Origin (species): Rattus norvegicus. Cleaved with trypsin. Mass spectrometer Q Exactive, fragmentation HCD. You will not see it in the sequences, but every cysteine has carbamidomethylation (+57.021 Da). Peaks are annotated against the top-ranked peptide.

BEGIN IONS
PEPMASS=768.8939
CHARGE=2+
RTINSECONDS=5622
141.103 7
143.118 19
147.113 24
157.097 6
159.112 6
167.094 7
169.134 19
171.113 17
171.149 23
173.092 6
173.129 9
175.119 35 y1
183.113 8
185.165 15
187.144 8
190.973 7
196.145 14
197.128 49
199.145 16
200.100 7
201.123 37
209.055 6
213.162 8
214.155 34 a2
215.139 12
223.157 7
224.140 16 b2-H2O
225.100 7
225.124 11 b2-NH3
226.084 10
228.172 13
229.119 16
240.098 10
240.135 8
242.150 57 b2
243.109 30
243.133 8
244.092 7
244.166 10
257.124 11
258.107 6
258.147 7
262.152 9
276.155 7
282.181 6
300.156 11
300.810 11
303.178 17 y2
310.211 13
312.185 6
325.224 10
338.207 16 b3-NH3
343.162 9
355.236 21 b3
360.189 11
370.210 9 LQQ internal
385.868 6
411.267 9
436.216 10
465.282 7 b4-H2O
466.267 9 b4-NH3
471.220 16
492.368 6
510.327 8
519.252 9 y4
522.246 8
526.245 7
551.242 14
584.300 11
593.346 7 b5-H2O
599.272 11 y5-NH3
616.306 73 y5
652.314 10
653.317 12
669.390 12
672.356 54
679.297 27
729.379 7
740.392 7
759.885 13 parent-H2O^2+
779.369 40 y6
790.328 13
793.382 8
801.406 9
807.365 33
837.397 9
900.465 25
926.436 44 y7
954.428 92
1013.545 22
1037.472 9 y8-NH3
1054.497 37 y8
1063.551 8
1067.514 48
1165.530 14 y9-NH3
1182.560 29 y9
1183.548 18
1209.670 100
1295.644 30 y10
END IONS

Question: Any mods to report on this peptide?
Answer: No, none.

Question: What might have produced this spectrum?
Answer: {"QLLQQFYPSEQR": "99%"}

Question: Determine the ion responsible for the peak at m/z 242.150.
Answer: The peak at m/z 242.150 comes from b2, that is, the first 2 residues (QL), charge 1+.

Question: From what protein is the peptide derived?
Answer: Acyl-CoA synthetase family member 3 (Acsf3, D3ZUX7), residues 649 to 660.